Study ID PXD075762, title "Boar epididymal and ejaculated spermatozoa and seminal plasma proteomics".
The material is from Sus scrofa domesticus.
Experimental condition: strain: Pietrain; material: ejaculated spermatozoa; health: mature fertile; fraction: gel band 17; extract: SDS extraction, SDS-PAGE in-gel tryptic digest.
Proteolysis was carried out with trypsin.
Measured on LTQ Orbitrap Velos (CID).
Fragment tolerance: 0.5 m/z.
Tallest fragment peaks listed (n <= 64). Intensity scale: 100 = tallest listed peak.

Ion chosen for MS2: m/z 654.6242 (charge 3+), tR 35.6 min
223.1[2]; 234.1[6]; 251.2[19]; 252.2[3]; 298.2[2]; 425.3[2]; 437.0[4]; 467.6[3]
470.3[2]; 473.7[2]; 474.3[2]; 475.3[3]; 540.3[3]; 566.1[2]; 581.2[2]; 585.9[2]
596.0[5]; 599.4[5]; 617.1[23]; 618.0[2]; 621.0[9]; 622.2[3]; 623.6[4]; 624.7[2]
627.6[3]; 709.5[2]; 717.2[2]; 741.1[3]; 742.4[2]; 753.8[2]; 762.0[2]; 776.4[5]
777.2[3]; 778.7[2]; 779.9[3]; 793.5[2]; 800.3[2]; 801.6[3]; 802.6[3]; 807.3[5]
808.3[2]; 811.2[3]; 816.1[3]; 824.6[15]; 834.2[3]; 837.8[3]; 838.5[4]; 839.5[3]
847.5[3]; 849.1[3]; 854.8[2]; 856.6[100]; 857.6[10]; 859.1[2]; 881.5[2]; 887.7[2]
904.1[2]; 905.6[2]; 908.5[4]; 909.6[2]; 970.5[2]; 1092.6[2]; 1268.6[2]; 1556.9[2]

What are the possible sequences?
LHC(cam)AGRPLSYWM(ox)TGC(cam)H - probable, 95%

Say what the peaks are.
- y4, 474.3
- y5, 621.0
- y6, 807.3
- y9++, 585.9
- y12++, 741.1
- y13++, 776.4
- y14++, 856.6
- y15+++, 617.1
- b2, 251.2
- b8, 905.6
- b15++, 904.1
- y14-H2O++, 847.5
- y5 iso1, 622.2
- y6 iso1, 808.3